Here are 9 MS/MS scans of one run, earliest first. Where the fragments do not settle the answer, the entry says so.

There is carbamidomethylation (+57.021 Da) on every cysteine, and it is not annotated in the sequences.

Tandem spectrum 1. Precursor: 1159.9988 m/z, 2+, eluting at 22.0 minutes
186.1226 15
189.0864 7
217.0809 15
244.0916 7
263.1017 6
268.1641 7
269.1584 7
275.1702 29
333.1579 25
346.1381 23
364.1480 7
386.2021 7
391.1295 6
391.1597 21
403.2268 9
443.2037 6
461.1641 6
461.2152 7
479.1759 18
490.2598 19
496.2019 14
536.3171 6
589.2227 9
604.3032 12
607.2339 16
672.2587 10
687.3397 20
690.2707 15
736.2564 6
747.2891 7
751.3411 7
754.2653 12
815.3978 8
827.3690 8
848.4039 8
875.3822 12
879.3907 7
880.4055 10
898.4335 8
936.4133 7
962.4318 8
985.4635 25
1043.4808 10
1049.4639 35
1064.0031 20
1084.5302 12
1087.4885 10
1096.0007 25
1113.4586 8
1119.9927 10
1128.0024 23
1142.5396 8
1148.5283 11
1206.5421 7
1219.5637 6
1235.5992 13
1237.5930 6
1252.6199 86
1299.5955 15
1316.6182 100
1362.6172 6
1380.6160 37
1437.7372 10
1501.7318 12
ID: DTFDQM[+15.9949]GKPAVSM[+31.9898]QMNSQGAK
Conf.: 0.55
Not ruled out: DTFDQM[+15.9949]GKPAVSMQM[+31.9898]NSQGAK, probability 0.30
From protein: Multifunctional fusion protein (secDF, A5FHP4); Residues: 387-407; Organism: Flavobacterium johnsoniae
Assigned peaks (best match):
- 189.0864: a2
- 217.0809: b2
- 268.1641: internal-PAV
- 275.1702: y3
- 333.1579: internal-M[+15.9949]GK
- 346.1381: b3-H2O
- 364.1480: b3
- 386.2021: y4-NH3
- 391.1295: internal-DQM[+15.9949]
- 391.1597: internal-FDQ
- 403.2268: y4
- 461.1641: b4-H2O
- 461.2152: internal-QM[+15.9949]GK
- 479.1759: b4
- 490.2598: y5
- 589.2227: b5-H2O
- 604.3032: y6
- 607.2339: b5
- 690.2707: b6-CH4SO
- 736.2564: b6-H2O
- 747.2891: b7-CH4SO
- 754.2653: b6
- 875.3822: b8-CH4SO
- 1043.4808: b10-CH4SO
- 1113.4586: y10
- 1128.0024: p-CH4SO++
- 1142.5396: b11-CH4SO
- 1206.5421: b11
- 1362.6172: y13-H2O
- 1380.6160: y13

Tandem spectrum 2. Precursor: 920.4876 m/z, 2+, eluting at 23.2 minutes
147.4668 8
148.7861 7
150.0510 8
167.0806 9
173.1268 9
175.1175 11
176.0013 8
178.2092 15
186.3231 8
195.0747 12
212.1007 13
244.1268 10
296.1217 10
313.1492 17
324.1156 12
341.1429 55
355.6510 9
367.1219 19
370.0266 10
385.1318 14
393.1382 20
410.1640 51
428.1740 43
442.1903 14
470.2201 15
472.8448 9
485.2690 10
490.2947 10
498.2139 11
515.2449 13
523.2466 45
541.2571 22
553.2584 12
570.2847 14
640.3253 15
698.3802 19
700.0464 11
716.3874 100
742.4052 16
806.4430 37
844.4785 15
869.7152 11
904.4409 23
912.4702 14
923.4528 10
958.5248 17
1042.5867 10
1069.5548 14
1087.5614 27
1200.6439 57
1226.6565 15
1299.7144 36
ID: [+26.0157]-QGESLVLENKPENTKK
Conf.: 0.90
Explained intensity: 62%; Backbone bonds with an ion: 10 of 15; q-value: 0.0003; From protein: tRNA-2-methylthio-N(6)-dimethylallyladenosine synthase (miaB, A5FIU2); Residues: 10-25; Organism: Flavobacterium johnsoniae
Assigned peaks:
- 195.0747: b2-NH3
- 212.1007: b2
- 313.1492: a3
- 324.1156: b3-NH3
- 341.1429: b3
- 410.1640: b4-H2O
- 428.1740: b4
- 442.1903: internal-PENT
- 485.2690: internal-LENK
- 490.2947: y4
- 523.2466: b5-H2O
- 541.2571: b5
- 570.2847: internal-PENTK
- 640.3253: b6
- 698.3802: y6-H2O
- 716.3874: y6
- 844.4785: y7
- 958.5248: y8
- 1069.5548: y9-H2O
- 1087.5614: y9
- 1200.6439: y10
- 1299.7144: y11

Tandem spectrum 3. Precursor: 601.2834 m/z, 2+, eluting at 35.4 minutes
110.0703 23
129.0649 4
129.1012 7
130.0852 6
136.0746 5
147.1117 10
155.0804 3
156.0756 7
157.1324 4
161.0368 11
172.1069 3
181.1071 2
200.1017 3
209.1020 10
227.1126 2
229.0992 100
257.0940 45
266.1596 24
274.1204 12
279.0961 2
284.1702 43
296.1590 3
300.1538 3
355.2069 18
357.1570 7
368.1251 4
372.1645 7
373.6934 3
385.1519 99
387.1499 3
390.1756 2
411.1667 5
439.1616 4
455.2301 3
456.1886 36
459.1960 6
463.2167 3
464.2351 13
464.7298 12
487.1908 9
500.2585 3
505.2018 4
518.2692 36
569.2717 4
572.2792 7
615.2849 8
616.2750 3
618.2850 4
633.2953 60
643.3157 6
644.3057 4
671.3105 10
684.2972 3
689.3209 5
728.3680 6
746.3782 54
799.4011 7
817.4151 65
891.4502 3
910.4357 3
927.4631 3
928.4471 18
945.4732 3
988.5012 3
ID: CIQ[-17.0265]ALDYAHK
Conf.: 0.75
Assigned peaks:
- 110.0703: immonium H
- 129.1012: y1-H2O
- 130.0852: y1-NH3
- 136.0746: immonium Y
- 147.1117: y1
- 181.1071: internal-AH-CO
- 209.1020: internal-AH
- 266.1596: y2-H2O
- 274.1204: b2
- 279.0961: internal-DY
- 284.1702: y2
- 296.1590: internal-IQ[-17.0265]A
- 300.1538: internal-ALD
- 355.2069: y3
- 357.1570: a3
- 368.1251: b3-NH3
- 372.1645: internal-YAH
- 373.6934: y6++
- 385.1519: b3
- 439.1616: b4-NH3
- 456.1886: b4
- 463.2167: internal-ALDY
- 464.7298: y8++
- 487.1908: internal-DYAH
- 500.2585: y4-H2O
- 518.2692: y4
- 569.2717: b5
- 615.2849: y5-H2O
- 616.2750: y5-NH3
- 633.2953: y5
- 684.2972: b6
- 728.3680: y6-H2O
- 746.3782: y6
- 799.4011: y7-H2O
- 817.4151: y7
- 910.4357: y8-H2O
- 928.4471: y8

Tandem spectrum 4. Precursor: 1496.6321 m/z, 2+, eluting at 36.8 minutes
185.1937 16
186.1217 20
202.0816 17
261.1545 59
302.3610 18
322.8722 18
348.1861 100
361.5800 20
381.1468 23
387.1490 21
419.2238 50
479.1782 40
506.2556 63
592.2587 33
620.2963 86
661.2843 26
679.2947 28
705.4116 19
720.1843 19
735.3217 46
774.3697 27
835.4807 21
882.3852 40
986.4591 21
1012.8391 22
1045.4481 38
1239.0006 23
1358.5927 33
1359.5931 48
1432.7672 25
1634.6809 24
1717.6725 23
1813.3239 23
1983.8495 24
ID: LAEADYFSLEHNEN[+0.9840]AQNYFDNSASGGK
Conf.: 0.75
Not ruled out: LAEADYFSLEHN[+0.9840]ENAQNYFDNSASGGK, probability 0.15
From protein: Hydrolase (Fjoh_2443, A5FH41); Residues: 53-79; Organism: Flavobacterium johnsoniae
Assigned peaks (best match):
- 186.1217: y2-H2O
- 202.0816: internal-NS
- 261.1545: y3
- 348.1861: y4
- 381.1468: internal-EHN
- 387.1490: internal-AEAD
- 419.2238: y5
- 479.1782: internal-EADY
- 506.2556: y6
- 620.2963: y7
- 735.3217: y8
- 882.3852: y9
- 1045.4481: y10
- 1358.5927: y13
- 1359.5931: y13 M+1
- 1634.6809: b14

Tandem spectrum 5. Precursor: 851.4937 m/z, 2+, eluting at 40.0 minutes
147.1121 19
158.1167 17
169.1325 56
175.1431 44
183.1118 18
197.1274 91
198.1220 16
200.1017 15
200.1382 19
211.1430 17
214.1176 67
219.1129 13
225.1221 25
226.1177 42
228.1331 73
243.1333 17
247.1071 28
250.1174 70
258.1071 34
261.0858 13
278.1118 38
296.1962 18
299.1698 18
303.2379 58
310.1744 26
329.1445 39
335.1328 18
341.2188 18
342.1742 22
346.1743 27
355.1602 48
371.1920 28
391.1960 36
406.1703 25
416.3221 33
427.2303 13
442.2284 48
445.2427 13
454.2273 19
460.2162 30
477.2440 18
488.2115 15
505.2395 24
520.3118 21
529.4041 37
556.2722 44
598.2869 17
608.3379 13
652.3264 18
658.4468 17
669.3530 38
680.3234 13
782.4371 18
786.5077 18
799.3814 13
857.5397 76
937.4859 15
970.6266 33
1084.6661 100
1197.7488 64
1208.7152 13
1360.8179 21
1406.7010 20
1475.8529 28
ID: GAVNYINLAQEIIKK[+28.0313]
Conf.: 0.65
Not ruled out: GAVNYINLAQEIIK[+28.0313]K, probability 0.20
From protein: Cobyrinic acid a,c-diamide synthase (Fjoh_0202, A5FNH7); Residues: 238-252; Organism: Flavobacterium johnsoniae
Assigned peaks (best match):
- 158.1167: y1-NH3
- 175.1431: y1
- 200.1382: a3
- 228.1331: b3
- 299.1698: internal-NLA
- 303.2379: y2
- 329.1445: internal-AQE
- 341.2188: internal-INL
- 342.1742: b4
- 371.1920: internal-QEI
- 391.1960: internal-NYI
- 416.3221: y3
- 427.2303: internal-NLAQ
- 442.2284: internal-LAQE
- 477.2440: a5
- 488.2115: b5-NH3
- 505.2395: b5
- 529.4041: y4
- 658.4468: y5
- 786.5077: y6
- 857.5397: y7
- 970.6266: y8
- 1084.6661: y9
- 1197.7488: y10
- 1360.8179: y11

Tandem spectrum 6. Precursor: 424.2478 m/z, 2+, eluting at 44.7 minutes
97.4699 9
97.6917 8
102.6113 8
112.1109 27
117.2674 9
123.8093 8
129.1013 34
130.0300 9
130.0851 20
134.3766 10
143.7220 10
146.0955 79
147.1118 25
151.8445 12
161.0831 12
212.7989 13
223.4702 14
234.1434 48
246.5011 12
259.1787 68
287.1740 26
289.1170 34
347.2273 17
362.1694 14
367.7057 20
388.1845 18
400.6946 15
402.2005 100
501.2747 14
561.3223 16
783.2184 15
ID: [+26.0157]-IFDVISK
Conf.: 0.90
Explained intensity: 55%; Backbone bonds with an ion: 5 of 6; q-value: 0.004; From protein: Polynucleotide adenylyltransferase/metal dependent phosphohydrolase (Fjoh_4906, A5FA68); Residues: 33-39; Organism: Flavobacterium johnsoniae
Assigned peaks:
- 112.1109: a1
- 129.1013: y1-H2O
- 130.0851: y1-NH3
- 147.1118: y1
- 234.1434: y2
- 259.1787: a2
- 287.1740: b2
- 347.2273: y3
- 362.1694: internal-FDV
- 402.2005: b3
- 561.3223: y5

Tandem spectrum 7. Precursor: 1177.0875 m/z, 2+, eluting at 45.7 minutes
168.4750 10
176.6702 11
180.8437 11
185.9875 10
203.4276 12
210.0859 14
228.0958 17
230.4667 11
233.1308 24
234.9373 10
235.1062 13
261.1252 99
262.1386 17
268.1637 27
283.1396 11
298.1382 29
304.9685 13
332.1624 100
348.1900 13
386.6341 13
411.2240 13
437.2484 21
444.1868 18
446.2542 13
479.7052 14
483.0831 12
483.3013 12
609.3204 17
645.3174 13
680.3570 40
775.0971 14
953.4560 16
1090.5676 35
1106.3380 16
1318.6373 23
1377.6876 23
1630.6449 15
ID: M[+15.9949]LALQGITMDATPEAIAYLADK picked at isotope +1
Conf.: 0.90
Explained intensity: 61%; Backbone bonds with an ion: 8 of 21; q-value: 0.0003; From protein: Chaperone protein ClpB (clpB, A5FED1); Residues: 789-810; Organism: Flavobacterium johnsoniae
Assigned peaks:
- 233.1308: a2
- 235.1062: internal-AY
- 261.1252: b2
- 262.1386: y2
- 268.1637: b3-CH4SO
- 298.1382: internal-PEA
- 332.1624: b3
- 348.1900: internal-IAY
- 411.2240: internal-PEAI
- 446.2542: y4
- 609.3204: y5
- 645.3174: internal-PEAIAY
- 680.3570: y6
- 1090.5676: y10
- 1377.6876: y13

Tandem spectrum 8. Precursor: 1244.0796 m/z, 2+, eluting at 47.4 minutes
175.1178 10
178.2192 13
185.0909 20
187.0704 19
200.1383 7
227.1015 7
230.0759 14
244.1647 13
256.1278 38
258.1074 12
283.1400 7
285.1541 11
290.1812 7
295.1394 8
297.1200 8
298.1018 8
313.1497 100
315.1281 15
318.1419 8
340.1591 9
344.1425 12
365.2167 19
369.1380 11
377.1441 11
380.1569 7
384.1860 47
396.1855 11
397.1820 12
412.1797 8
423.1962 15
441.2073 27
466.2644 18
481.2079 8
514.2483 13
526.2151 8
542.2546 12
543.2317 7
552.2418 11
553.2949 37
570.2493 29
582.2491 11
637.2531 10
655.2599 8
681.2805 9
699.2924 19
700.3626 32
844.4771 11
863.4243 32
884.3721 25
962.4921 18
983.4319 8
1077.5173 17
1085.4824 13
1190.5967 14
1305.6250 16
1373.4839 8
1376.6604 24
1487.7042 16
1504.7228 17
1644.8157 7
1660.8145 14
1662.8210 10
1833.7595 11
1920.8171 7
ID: [+26.0157]-TGAGAGEEQGVQADIDVYFSTFAK
Conf.: 0.90
Explained intensity: 71%; Backbone bonds with an ion: 20 of 23; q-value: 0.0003; From protein: 8-amino-7-oxononanoate synthase (Fjoh_2419, A5FH75); Residues: 228-251; Organism: Flavobacterium johnsoniae
Assigned peaks:
- 185.0909: b2
- 187.0704: internal-GE
- 200.1383: y2-H2O
- 256.1278: b3
- 258.1074: internal-EQ
- 285.1541: a4
- 295.1394: b4-H2O
- 297.1200: internal-EQG-H2O
- 313.1497: b4
- 315.1281: internal-EQG
- 344.1425: internal-DID
- 365.2167: y3
- 384.1860: b5
- 423.1962: b6-H2O
- 441.2073: b6
- 466.2644: y4
- 542.2546: a7
- 552.2418: b7-H2O
- 553.2949: y5
- 570.2493: b7
- 681.2805: b8-H2O
- 699.2924: b8
- 700.3626: y6
- 863.4243: y7
- 884.3721: b10
- 962.4921: y8
- 983.4319: b11
- 1077.5173: y9
- 1190.5967: y10
- 1305.6250: y11
- 1376.6604: y12
- 1487.7042: y13-NH3
- 1504.7228: y13
- 1660.8145: y15

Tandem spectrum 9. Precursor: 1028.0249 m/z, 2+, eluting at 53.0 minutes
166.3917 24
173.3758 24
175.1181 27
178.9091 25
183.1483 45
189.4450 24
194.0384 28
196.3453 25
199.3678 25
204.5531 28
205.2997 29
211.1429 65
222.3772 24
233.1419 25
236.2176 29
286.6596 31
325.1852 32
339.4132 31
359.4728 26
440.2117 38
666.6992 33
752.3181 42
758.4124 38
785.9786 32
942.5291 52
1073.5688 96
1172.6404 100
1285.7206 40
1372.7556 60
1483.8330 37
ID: [+26.0157]-IANDNESLVMALVENIQR
Conf.: 0.85
Explained intensity: 56%; Backbone bonds with an ion: 10 of 17; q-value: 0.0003; From protein: ParB-like partition protein (Fjoh_0203, A5FNH8); Residues: 116-133; Organism: Flavobacterium johnsoniae
Assigned peaks:
- 175.1181: y1
- 183.1483: a2
- 211.1429: b2
- 325.1852: b3
- 440.2117: b4
- 752.3181: b7-H2O
- 758.4124: y6
- 942.5291: y8
- 1073.5688: y9
- 1172.6404: y10
- 1285.7206: y11
- 1372.7556: y12

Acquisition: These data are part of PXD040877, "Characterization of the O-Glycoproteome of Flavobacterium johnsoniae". Source organism: Flavobacterium johnsoniae UW101. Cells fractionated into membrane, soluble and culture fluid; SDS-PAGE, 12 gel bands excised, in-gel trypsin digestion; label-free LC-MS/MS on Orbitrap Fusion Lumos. Conditions of this sample: strain: UW101; material: soluble fraction; extract: SDS-PAGE gel bands, trypsin digest. Protease for the digest: trypsin. Recorded on Orbitrap Fusion Lumos.